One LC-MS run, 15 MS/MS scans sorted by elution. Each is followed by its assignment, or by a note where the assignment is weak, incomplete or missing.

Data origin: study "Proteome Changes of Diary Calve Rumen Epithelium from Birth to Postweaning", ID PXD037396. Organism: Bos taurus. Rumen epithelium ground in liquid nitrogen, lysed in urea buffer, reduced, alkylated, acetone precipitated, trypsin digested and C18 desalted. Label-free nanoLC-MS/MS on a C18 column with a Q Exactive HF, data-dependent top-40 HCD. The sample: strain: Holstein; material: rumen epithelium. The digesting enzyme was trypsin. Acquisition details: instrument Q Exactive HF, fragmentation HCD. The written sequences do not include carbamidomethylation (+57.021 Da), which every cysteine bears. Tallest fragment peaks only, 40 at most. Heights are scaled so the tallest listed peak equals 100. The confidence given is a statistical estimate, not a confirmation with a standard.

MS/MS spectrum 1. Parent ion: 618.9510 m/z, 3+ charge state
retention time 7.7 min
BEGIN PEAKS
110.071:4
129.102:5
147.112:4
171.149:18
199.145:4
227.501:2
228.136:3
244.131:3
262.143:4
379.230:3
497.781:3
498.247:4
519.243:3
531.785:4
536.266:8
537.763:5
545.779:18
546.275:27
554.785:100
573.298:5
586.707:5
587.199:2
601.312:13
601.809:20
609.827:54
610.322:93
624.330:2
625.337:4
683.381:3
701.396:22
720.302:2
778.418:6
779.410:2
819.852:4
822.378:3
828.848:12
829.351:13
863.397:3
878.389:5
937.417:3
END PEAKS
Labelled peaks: 147.112 (y_1); 262.143 (y_2); 822.378 (y_7); 937.417 (y_8); 828.848 (y_14^2+); 878.389 (y_15^2+); 199.145 (b_2); 129.102 (y_1-18); 244.131 (y_2-18); 819.852 (y_14-18^2+); 171.149 (a_2); 110.071 (immonium H); 829.351 (y_14^2+ M+1)
Proposed sequence: VVGCDHHLDSSKEEDK (confidence 0.90)
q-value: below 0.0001
Organism: Bos taurus

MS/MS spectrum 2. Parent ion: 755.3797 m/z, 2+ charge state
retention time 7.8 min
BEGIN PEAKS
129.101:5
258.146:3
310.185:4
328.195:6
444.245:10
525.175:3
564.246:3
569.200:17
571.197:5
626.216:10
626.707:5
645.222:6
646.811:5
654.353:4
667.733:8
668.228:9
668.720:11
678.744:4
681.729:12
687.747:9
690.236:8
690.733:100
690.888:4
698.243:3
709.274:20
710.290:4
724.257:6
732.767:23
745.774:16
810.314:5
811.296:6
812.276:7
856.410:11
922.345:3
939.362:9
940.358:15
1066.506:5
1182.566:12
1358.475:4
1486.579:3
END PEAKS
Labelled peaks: 444.245 (y_4); 856.410 (y_8); 1182.566 (y_11); 328.195 (b_3); 654.353 (b_6); 1066.506 (b_10); 129.101 (y_1-18); 258.146 (y_2-18); 646.811 (y_12-18^2+); 310.185 (b_3-18)
Proposed sequence: KAQPTQPADEPAEK (confidence 0.60)

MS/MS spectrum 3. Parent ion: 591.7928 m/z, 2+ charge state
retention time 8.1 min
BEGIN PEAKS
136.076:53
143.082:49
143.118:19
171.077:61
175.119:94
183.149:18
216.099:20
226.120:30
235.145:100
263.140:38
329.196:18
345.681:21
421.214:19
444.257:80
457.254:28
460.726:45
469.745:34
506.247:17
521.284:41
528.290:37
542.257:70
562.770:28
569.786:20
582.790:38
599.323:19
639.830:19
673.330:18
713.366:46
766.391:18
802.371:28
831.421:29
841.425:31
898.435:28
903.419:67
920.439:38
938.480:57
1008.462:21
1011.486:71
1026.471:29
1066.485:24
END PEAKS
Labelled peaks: 175.119 (y_1); 345.681 (y_5^2+); 920.439 (y_7); 460.726 (y_7^2+); 542.257 (y_8^2+); 263.140 (b_2); 1008.462 (b_8); 673.330 (y_5-17); 802.371 (y_6-17); 903.419 (y_7-17); 1066.485 (y_8-17); 235.145 (a_2); 582.790 (parent-18^2+); 136.076 (immonium Y)
Proposed sequence: VYTEEETRR (confidence 0.99)
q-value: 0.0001
Organism: Bos taurus

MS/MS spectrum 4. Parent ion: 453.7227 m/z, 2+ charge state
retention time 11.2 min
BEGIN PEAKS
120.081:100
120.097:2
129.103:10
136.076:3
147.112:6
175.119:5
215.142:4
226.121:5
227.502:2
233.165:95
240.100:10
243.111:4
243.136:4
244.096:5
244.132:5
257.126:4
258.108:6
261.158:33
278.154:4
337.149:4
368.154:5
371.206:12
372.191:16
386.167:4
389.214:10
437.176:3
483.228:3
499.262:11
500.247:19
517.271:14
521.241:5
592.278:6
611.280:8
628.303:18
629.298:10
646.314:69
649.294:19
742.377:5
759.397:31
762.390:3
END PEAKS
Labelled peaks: 147.112 (y_1); 278.154 (y_2); 521.241 (y_5); 592.278 (y_6); 649.294 (y_7); 762.390 (y_8); 500.247 (b_7); 629.298 (b_8); 129.103 (y_1-18); 611.280 (b_8-18)
Proposed sequence: GSLGAGGEMK (confidence 0.90)
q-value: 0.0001
Organism: Bos taurus

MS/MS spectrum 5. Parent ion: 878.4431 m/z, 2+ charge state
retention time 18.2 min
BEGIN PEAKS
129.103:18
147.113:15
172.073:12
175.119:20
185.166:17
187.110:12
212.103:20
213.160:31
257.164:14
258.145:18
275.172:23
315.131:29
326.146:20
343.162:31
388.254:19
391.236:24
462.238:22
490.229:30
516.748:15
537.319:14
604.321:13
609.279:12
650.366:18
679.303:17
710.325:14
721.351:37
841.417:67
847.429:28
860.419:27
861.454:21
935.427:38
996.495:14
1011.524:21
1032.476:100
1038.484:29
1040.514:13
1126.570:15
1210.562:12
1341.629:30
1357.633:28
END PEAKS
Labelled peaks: 147.113 (y_1); 275.172 (y_2); 710.325 (y_6); 935.427 (y_9); 1032.476 (y_10); 516.748 (y_10^2+); 1357.633 (y_13); 679.303 (y_13^2+); 213.160 (b_2); 129.103 (y_1-18); 257.164 (y_2-18); 258.145 (y_2-17); 185.166 (a_2); 326.146 (int PNN)
Proposed sequence: VLVSPNNPPGATSSCQK (confidence 0.90)
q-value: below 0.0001
Organism: Bos taurus

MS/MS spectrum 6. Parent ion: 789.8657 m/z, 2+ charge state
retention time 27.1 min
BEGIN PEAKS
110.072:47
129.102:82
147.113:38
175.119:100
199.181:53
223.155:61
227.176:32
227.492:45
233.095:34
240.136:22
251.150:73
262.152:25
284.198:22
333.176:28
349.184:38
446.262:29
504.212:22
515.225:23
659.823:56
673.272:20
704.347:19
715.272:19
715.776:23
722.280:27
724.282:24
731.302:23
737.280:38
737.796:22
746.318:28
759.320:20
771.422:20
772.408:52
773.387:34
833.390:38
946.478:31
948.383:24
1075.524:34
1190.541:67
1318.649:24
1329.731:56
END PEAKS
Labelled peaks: 147.113 (y_1); 333.176 (y_3); 446.262 (y_4); 704.347 (y_6); 833.390 (y_7); 946.478 (y_8); 1075.524 (y_9); 1190.541 (y_10); 1318.649 (y_11); 659.823 (y_11^2+); 504.212 (b_4); 129.102 (y_1-18); 233.095 (a_2)
Proposed sequence: MEKDELEEELGEK (confidence 0.99)
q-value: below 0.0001
Organism: Bos taurus

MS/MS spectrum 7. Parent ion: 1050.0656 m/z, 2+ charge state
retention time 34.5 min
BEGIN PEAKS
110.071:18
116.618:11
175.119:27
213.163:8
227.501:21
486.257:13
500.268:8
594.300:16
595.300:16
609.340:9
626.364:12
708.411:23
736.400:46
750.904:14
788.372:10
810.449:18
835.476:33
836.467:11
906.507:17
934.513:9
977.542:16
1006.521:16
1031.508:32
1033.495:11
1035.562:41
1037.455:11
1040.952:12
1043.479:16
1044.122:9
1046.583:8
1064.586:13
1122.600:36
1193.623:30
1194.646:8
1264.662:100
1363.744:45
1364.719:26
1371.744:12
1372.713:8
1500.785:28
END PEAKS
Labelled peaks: 175.119 (y_1); 626.364 (y_6); 810.449 (y_8); 1035.562 (y_10); 1122.600 (y_11); 1193.623 (y_12); 1264.662 (y_13); 1363.744 (y_14); 1500.785 (y_15); 750.904 (y_15^2+); 213.163 (b_2); 486.257 (b_5); 736.400 (b_7); 835.476 (b_8); 906.507 (b_9); 977.542 (b_10); 1064.586 (b_11); 609.340 (y_6-17); 1046.583 (b_11-18); 708.411 (a_7); 110.071 (immonium H)
Proposed sequence: VLSDALHVAASPQPSPGPSLR (confidence 0.99)
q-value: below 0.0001
Organism: Bos taurus

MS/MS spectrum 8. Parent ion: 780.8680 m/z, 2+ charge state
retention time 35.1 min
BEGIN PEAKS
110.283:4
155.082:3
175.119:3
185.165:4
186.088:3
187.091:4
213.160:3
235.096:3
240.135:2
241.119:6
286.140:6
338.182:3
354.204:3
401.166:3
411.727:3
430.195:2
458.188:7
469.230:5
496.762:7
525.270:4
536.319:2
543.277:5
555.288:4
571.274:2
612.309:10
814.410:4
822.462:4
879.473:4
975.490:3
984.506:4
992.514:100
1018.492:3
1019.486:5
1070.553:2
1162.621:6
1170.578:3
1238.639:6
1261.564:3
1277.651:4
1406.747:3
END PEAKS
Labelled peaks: 814.410 (y_6); 984.506 (y_8); 1170.578 (y_10); 235.096 (a_2)
Proposed sequence: MMQDAGLTYQQFK (confidence 0.90)
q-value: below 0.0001
Organism: Bos taurus

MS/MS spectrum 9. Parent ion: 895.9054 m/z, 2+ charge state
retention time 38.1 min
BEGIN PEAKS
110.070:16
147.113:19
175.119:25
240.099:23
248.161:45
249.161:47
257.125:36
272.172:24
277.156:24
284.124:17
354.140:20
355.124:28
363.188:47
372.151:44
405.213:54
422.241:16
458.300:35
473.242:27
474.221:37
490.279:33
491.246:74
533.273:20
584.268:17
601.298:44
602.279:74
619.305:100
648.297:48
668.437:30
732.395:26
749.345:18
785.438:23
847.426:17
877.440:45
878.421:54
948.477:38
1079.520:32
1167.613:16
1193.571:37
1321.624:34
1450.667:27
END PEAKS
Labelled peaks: 175.119 (y_1); 272.172 (y_2); 490.279 (y_4); 847.426 (y_7); 948.477 (y_8); 1079.520 (y_9); 1193.571 (y_10); 1321.624 (y_11); 1450.667 (y_12); 284.124 (int PGE); 354.140 (int EQN-18); 372.151 (int EQN)
Proposed sequence: GPGEEQNMTEIDAFPR (confidence 0.99)
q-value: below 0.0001
Organism: Bos taurus

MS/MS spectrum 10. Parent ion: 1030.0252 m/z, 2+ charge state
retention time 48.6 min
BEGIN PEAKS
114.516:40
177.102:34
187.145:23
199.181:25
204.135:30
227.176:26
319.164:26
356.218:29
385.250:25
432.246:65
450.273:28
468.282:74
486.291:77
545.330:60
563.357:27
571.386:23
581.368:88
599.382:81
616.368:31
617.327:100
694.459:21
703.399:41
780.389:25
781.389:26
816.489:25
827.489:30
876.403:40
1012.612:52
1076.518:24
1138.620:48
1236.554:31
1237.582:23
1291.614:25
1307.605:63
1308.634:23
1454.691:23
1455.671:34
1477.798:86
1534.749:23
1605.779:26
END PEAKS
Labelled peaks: 1454.691 (b_13); 187.145 (a_2)
Proposed sequence: TIELEGGLLEDHFETTVR (confidence 0.60)

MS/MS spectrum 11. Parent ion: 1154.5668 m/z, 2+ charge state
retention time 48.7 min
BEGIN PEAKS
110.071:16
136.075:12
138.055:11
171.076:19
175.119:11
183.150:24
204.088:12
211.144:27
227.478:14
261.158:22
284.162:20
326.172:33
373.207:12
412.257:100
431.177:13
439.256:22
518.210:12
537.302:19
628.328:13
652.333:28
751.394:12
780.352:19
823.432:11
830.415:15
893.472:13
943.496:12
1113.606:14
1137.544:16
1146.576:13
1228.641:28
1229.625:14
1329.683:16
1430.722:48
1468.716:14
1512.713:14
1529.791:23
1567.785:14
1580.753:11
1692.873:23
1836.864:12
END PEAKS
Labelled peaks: 412.257 (y_4); 628.328 (y_6); 830.415 (y_8); 943.496 (y_9); 1113.606 (y_11); 431.177 (b_4); 518.210 (b_5); 780.352 (b_7); 136.075 (immonium Y)
Proposed sequence: SDIDSVYVTTNGIIAMSEPPAK (confidence 0.90)
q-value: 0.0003
Organism: Bos taurus

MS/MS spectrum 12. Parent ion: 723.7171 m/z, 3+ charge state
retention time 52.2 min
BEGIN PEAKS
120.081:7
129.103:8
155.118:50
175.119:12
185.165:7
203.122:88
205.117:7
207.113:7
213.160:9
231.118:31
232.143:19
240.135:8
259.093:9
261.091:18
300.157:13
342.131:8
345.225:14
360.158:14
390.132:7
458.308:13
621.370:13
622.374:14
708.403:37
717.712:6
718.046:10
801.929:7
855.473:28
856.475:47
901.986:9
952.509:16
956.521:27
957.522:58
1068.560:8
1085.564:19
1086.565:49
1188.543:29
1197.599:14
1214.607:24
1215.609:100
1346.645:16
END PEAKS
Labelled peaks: 175.119 (y_1); 1188.543 (y_9); 300.157 (b_3); 717.712 (parent-18^3+); 718.046 (parent-17^3+)
Proposed sequence: GEILVIVEKPEEQWWSAR (confidence 0.60)
Probably mixed in: VMEETFSYLLGR [z=2] - 231.118 (b_2); 345.225 (y_3); 360.158 (b_3); 458.308 (y_4); 621.370 (y_5); 708.403 (y_6); 855.473 (y_7); 956.521 (y_8); 1085.564 (y_9); 1214.607 (y_10)

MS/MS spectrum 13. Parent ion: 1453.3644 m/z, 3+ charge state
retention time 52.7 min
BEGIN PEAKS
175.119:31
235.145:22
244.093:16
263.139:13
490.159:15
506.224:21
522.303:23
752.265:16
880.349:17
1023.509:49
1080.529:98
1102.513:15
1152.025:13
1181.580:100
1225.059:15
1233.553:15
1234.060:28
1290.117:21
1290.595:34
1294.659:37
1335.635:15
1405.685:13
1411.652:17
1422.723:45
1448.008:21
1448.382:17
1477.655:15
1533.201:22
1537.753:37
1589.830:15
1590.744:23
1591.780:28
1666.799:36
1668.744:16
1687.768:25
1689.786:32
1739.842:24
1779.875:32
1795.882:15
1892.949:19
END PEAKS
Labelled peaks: 175.119 (y_1); 522.303 (y_4); 1023.509 (y_9); 1080.529 (y_10); 1181.580 (y_11); 1294.659 (y_12); 1422.723 (y_13); 1537.753 (y_14); 1666.799 (y_15); 1779.875 (y_16); 1892.949 (y_17); 1739.842 (y_31^2+); 263.139 (b_2); 506.224 (b_4); 880.349 (b_7); 1477.655 (b_12); 1689.786 (b_14); 1152.025 (b_20^2+); 1233.553 (b_21^2+); 1405.685 (y_13-17); 235.145 (a_2); 244.093 (int QD); 490.159 (int QDMD); 1234.060 (b_21^2+ M+1)
Proposed sequence: VYQDMDQPLSHYLVSSSHNTYLLEDQLTGPSSTEAYIR (confidence 0.90)
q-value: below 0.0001
Organism: Bos taurus

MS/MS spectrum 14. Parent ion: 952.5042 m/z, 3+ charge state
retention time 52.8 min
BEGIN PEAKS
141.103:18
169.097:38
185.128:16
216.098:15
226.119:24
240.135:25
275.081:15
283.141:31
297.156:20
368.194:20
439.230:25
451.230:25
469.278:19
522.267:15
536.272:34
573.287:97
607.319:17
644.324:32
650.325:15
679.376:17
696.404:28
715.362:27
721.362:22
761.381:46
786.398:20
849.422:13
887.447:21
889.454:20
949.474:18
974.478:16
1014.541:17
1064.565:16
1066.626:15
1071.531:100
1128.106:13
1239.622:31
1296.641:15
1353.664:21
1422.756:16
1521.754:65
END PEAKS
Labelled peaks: 1014.541 (y_19^2+); 1128.106 (y_21^2+); 216.098 (b_2)
Proposed sequence: SQNASLQVAIADAEQRGELALKDAQTK (confidence 0.60)

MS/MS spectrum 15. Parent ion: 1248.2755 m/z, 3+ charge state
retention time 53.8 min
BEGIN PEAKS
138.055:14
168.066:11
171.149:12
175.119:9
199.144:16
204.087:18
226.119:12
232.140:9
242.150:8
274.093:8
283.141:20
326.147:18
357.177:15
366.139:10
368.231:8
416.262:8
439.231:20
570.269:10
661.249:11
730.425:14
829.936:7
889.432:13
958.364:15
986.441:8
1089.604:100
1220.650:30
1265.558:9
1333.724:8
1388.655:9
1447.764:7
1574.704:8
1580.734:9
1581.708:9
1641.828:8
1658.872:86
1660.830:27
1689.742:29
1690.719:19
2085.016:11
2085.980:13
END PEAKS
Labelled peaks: 175.119 (y_1); 232.140 (y_2); 416.262 (y_4); 730.425 (y_7); 1089.604 (y_10); 1220.650 (y_11); 1333.724 (y_12); 1447.764 (y_13); 1658.872 (y_15); 829.936 (y_15^2+); 1388.655 (b_13); 1574.704 (b_15); 1689.742 (b_16); 986.441 (b_19^2+); 1641.828 (y_15-17); 283.141 (a_2); 226.119 (int PQ); 242.150 (int IGA); 326.147 (int PNN); 439.231 (int IPNN); 570.269 (int PNNLM)
Proposed sequence: YFNPIGAHASGCIGEDPQGIPNNLMPYVSQVAIGR (confidence 0.90)
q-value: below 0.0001
Organism: Bos taurus